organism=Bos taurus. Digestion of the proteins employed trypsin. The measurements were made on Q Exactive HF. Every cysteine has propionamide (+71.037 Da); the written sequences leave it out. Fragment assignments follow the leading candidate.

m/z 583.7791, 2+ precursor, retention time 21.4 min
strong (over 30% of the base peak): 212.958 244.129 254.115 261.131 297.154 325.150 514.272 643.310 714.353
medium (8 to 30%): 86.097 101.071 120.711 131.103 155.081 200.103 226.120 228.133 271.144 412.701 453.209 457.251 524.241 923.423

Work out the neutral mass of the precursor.
The calculation (m/z − 1.00728) × 2 returns 1165.544 Da.

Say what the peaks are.
244.13: y3 +PGA; 457.25: y5 +GR; 514.27: y6 +G; 643.31: y7 +E; 714.35: y8 +A; 254.12: b3 +[Gln->pyro-Glu]-QAA; 325.15: b4 +A; 453.21: b5 +Q; 524.24: b6 +A; 923.42: b10; 412.70: y9-18(2+); 155.08: a2; 226.12: a3; 297.15: a4; 200.10: int(AQ); 101.07: imm Q

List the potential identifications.
1. [Gln->pyro-Glu]-QAAAQAEGGRPGA: very strong

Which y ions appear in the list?
y3, y5, y6, y7 and y8.

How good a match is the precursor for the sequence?
Calculated m/z: 583.7811; error: -3.4 ppm.